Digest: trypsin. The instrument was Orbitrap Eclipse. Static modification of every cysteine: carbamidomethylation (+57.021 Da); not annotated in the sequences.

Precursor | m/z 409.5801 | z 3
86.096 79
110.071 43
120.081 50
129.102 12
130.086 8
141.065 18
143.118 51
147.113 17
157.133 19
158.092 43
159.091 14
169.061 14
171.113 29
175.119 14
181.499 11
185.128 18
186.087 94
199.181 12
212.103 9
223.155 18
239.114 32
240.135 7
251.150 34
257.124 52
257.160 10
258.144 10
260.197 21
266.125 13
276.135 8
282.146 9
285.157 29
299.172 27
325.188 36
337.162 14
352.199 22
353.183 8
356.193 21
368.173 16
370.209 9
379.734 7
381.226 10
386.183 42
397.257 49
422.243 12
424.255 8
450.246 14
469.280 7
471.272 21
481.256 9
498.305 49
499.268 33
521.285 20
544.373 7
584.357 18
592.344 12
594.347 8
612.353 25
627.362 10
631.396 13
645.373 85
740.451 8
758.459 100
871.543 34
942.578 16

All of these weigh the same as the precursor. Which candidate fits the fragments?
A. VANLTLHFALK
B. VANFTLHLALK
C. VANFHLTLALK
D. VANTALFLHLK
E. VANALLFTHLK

The answer is E. The counts of b and y ions that match are 5 for A, 5 for B, 5 for C, 6 for D and 13 for E.

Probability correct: 99%
Peak labels: y6 at 758.459, int. AN at 186.087, y5 at 645.373, L/I immonium at 86.096, int. ANA at 257.124, a2 at 143.118, F immonium at 120.081, y3 at 397.257, y4 at 498.305, H immonium at 110.071, int. AN-CO at 158.092, int. FTH at 386.183, int. HL at 251.150, y7 at 871.543, int. LFTH at 499.268, int. TH at 239.114, b2 at 171.113, b3 at 285.157, int. NAL at 299.172, int. THL at 352.199, b4 at 356.193, y2 at 260.197, int. AL-CO at 157.133, int. AL at 185.128, int. HL-CO at 223.155, y1 at 147.113, y8 at 942.578, int. FTH-H2O at 368.173, y1-H2O at 129.102, y5-H2O at 627.362, a3 at 257.160, int. ANAL at 370.209, y6-H2O at 740.451, y1-NH3 at 130.086, b5 at 469.280, y6²⁺ at 379.734
Another precursor seems to contribute: HQALAIGLFQK/3 at m/z 409.24, with b2 at 266.125, b3 at 337.162, y3 at 422.243, b4 at 450.246, b5 at 521.285, y5 at 592.344